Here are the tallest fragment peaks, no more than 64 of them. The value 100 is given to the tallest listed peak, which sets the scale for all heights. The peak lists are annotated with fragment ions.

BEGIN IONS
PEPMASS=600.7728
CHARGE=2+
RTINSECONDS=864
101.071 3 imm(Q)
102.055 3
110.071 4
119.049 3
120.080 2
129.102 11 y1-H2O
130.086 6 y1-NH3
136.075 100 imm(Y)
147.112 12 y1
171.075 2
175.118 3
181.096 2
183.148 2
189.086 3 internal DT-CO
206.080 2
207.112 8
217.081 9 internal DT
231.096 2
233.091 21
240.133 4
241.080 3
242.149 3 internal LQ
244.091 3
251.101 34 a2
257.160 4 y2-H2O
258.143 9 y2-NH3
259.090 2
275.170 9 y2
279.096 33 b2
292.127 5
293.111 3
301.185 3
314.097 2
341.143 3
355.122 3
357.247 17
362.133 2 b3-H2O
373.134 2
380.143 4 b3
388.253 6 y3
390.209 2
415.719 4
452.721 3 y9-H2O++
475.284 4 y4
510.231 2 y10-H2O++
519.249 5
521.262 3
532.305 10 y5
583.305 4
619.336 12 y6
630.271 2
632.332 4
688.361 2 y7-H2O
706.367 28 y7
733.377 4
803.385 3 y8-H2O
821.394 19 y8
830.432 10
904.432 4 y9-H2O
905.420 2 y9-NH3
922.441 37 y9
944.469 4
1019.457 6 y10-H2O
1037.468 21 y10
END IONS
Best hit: YDTDSSGSLQK (high)
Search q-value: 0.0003 | Measured neutral mass: 1199.531 Da | Residues whose order the peaks leave open: none

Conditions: Material from Actinia fragacea was analysed. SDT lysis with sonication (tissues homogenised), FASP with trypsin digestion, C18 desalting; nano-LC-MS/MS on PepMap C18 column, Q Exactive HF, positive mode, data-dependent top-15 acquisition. Recorded for this sample: extract: SDT buffer protein extract, trypsin digest. Proteins were proteolysed with trypsin. The spectra were recorded on Q Exactive HF.